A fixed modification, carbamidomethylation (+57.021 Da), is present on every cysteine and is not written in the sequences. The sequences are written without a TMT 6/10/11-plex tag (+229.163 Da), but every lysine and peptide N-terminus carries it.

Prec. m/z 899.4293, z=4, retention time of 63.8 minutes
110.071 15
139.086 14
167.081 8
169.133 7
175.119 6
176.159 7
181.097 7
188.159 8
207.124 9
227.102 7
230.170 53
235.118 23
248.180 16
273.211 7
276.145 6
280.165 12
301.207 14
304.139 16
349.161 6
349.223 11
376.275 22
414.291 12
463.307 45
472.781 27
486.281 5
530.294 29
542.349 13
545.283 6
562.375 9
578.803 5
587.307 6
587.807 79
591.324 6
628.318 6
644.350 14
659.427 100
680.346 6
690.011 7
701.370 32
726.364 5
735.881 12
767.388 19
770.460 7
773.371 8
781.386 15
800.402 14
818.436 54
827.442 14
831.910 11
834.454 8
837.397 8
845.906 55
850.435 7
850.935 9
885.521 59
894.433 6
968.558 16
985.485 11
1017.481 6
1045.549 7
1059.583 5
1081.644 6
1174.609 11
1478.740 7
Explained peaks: 376.275 is y1 | 463.307 is y2 | 562.375 is y3 | 659.427 is y4 | 885.521 is y6 | 1017.481 is y15^2+ | 472.781 is b4^2+ | 1059.583 is b5 | 530.294 is b5^2+ | 1174.609 is b6 | 587.807 is b6^2+ | 644.350 is b7^2+ | 701.370 is b8^2+ | 781.386 is b9^2+ | 845.906 is b10^2+ | 894.433 is b11^2+ | 770.460 is y5-H2O | 968.558 is y7-H3PO4 | 1081.644 is y8-H3PO4 | 578.803 is b6-H2O^2+ | 837.397 is b10-NH3^2+ | 985.485 is b13-H3PO4^2+ | 207.124 is int PH-CO | 227.102 is int EP | 235.118 is int PH | 349.161 is int PHN | 110.071 is imm. H | 230.170 is tag ion
Candidate: NKQDDDLNCEPLS(+79.97)PHNIT(+79.97)PEPVSK (prob. 90%)
Mods: phosphorylation on S13 and phosphorylation on T18
Chemical formula: C139[13C]12H245N36[15N]3O55P2S
Calculated monoisotopic mass: 3593.7083 Da
Precursor error: -5.6 ppm
Cleavages seen: 13 of 23
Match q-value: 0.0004
Source protein: Activating transcription factor 7-interacting protein 1 (ATF7IP, Q6VMQ6)
Neutral mass: 3593.688 Da

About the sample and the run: Biological source: Homo sapiens. Sample conditions: strain: KKU-213; material: biliary tract cancer cells; extract: IMAC phosphopeptide enrichment. Protease used: trypsin. Instrument | Q Exactive.